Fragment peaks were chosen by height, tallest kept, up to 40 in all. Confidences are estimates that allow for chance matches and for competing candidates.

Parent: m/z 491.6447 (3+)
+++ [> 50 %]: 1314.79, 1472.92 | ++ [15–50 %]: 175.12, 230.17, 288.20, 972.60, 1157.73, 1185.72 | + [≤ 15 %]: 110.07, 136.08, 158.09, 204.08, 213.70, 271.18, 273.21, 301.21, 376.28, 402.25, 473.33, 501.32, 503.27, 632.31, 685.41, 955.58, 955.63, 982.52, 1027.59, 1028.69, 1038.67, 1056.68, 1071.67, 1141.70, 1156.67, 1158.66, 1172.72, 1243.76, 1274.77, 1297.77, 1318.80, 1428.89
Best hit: (tmt)-ATVPK(tmt)TEIR
Confidence: 0.99
Modifications: a TMT 6/10/11-plex tag on the N-terminus and a TMT 6/10/11-plex tag on K5
Theoretical neutral mass: 1471.9128 Da
Mass error: -0.4 ppm
Intensity explained: 68%
Source protein: Small ribosomal subunit protein eS24 (RPS24, P62847)
Location: 33-41
Protein's organism: Homo sapiens
Order taken from the database: P4-K5
Peak labels:
158.09	y1-NH3
175.12	y1
230.17	intact tag
271.18	y2-NH3
273.21	a1
288.20	y2
301.21	b1
402.25	b2
473.33	a3
501.32	b3
685.41	internal-PK(tmt)TE
955.58	y6-NH3
955.63	b5
972.60	y6
1028.69	a6
1038.67	b6-H2O
1056.68	b6
1071.67	y7
1157.73	a7
1172.72	y8
1185.72	b7
1472.92	p

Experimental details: In terms of species, the sample is from Homo sapiens. Sample conditions: material: esophageal biopsy; multiplexed: Barrett's esophagus, paired adjacent normal and non-Barrett's control biopsies. Protein digestion was performed with trypsin. The data come from Q Exactive HF-X. Processing: isotope clusters collapsed and converted to charge 1; other peaks left as measured.